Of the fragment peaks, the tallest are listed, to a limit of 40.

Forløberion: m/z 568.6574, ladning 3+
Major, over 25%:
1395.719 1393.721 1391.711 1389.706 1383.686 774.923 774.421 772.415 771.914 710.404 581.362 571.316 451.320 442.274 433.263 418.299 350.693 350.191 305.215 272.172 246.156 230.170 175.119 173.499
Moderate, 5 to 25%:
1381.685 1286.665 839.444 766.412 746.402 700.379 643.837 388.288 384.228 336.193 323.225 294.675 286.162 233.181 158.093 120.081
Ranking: {"(tmtpro)-LYEEGSNK(tmtpro)R": "99%"}
Mods: a TMTpro tag on the N-terminus and a TMTpro tag on K8 | Formula: C62[13C]14H124N16[15N]4O23 | Precursor mass error: +0.3 ppm | Explained intensity: 25% | Neutral mass: 1702.950 Da | Order not shown by the fragments: G5-K8
Fragment annotation:
175.119	y1
305.215	tag ion
418.299	b1
710.404	b3
433.263	y5++
581.362	b2
839.444	b4
1286.665	y8
158.093	y1-NH3
643.837	y8++

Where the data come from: The sample comes from Rattus norvegicus. Experimental condition: material: whole brain. Enzyme used for proteolysis: trypsin. Run on Orbitrap Fusion, fragmented with HCD.